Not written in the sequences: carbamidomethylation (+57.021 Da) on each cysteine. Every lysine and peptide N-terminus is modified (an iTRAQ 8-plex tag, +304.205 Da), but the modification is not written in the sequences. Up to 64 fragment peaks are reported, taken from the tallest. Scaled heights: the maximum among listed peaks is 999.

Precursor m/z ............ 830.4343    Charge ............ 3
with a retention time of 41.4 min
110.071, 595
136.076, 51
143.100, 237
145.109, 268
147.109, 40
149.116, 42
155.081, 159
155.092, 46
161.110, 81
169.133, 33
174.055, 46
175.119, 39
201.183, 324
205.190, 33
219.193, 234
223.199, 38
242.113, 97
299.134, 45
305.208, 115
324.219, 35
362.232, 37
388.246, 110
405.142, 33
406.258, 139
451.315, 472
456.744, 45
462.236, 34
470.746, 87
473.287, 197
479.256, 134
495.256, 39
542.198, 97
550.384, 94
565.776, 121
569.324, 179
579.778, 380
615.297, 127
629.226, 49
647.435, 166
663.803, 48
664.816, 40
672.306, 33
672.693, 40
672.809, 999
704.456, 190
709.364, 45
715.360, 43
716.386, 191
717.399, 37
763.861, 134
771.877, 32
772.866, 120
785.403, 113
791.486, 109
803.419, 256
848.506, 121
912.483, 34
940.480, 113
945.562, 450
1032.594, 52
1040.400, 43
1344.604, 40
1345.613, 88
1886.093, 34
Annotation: 451.32 is y(1)+ | 550.38 is y(2)+ | 647.44 is y(3)+ | 324.22 is y(3)++ | 704.46 is y(4)+ | 791.49 is y(5)+ | 848.51 is y(6)+ | 945.56 is y(7)+ | 473.29 is y(7)++ | 1032.59 is y(8)+ | 406.26 is b(1)+ | 569.32 is b(2)+ | 716.39 is b(3)+ | 803.42 is b(4)+ | 940.48 is b(5)+ | 470.75 is b(5)++ | 579.78 is b(6)++ | 615.30 is b(7)++ | 1344.60 is b(8)+ | 672.81 is b(8)++ | 772.87 is b(10)++ | 785.40 is b(4)-H2O+ | 663.80 is b(8)-H2O++ | 763.86 is b(10)-H2O++ | 912.48 is a(5)+ | 155.08 is internal PG | 242.11 is internal SPG | 299.13 is internal PGSG | 405.14 is internal W[Dioxidation]AD | 495.26 is internal PGSGPV | 542.20 is internal HW[Dioxidation]AD | 110.07 is immonium H | 136.08 is immonium Y | 305.21 is intact tag
Matches:
1) TYFSHW[Dioxidation]ADLSPGSGPVK (confidence 90%)
Modified residues: dioxidation on W6
Chemical formula: C100[13C]14H169N27[15N]2O33
Monoisotopic mass: 2488.2848 Da
Precursor error: -1.5 ppm
Explained intensity: 71%
Taxon: Ctenopharyngodon idella
Observed mass: 2488.281 Da
Order not shown by the fragments: none

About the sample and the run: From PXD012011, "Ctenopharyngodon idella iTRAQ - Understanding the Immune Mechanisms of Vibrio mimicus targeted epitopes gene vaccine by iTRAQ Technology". The sample material stems from Ctenopharyngodon idella. For digestion, trypsin was used. Analysis was carried out on Q Exactive.